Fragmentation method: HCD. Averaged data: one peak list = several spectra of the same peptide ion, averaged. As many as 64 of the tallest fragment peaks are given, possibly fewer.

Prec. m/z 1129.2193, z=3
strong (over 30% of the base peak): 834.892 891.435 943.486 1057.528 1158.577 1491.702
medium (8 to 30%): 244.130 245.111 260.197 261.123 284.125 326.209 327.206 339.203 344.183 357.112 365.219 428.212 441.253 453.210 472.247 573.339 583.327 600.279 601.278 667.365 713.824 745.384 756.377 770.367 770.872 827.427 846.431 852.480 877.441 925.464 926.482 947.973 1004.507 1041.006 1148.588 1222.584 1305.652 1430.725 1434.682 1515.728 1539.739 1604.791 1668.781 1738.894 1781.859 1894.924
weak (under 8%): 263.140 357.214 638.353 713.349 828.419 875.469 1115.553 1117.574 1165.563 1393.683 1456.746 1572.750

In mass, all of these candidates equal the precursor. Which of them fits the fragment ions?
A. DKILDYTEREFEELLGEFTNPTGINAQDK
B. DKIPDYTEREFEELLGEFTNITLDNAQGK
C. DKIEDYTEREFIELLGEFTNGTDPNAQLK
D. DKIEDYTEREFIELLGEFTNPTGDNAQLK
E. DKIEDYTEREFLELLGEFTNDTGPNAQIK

Pick D, DKIEDYTEREFIELLGEFTNPTGDNAQLK.

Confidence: very high
Annotated peaks:
ion	m/z
y9	943.486
y14	1491.702
b13++	834.892
y11	1158.577
y10	1057.528
b14++	891.435
b2	244.130
y12	1305.652
y7	745.384
y5	573.339
y15	1604.791
b15++	947.973
b12	1539.739
b13	1668.781
b5	601.278
b17++	1041.006
b15	1894.924
y13	1434.682
b12++ 13C	770.872
y8	846.431
y9++	472.247
b11++	713.824
y9-H2O	925.464
b12++	770.367
b14	1781.859
b3-H2O	339.203
y2	260.197
b3	357.214
y8-H2O	828.419